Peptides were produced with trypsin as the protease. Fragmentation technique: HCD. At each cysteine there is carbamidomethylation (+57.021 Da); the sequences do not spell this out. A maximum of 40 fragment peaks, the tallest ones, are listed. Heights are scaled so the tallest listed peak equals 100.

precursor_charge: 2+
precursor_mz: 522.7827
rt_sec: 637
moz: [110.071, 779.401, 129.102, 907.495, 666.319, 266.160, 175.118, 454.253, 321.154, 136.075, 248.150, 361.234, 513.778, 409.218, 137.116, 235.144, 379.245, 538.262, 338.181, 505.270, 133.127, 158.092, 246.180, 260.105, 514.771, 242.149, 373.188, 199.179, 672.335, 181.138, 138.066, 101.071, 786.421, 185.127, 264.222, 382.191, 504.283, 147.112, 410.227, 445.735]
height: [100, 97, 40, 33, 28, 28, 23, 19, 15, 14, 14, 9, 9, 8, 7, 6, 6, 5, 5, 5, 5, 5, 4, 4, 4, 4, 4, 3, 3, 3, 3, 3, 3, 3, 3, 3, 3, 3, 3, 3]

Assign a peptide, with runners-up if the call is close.
- HKIQEAYR 99%

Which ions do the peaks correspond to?
101.071 [immonium Q]; 110.071 [immonium H]; 136.075 [immonium Y]; 158.092 [y_1-NH3]; 175.118 [y_1]; 242.149 [internal-IQ]; 248.150 [b_2-H2O]; 266.160 [b_2]; 321.154 [y_2-NH3]; 338.181 [y_2]; 361.234 [b_3-H2O]; 379.245 [b_3]; 409.218 [y_3]; 445.735 [y_7-NH3²⁺]; 454.253 [y_7²⁺]; 513.778 [precursor-H2O²⁺]; 538.262 [y_4]; 666.319 [y_5]; 779.401 [y_6]; 907.495 [y_7]

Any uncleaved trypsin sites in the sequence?
Uncut after K2; total 1.

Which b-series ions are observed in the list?
b2 and b3.

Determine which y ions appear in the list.
y1, y2, y3, y4, y5, y6 and y7.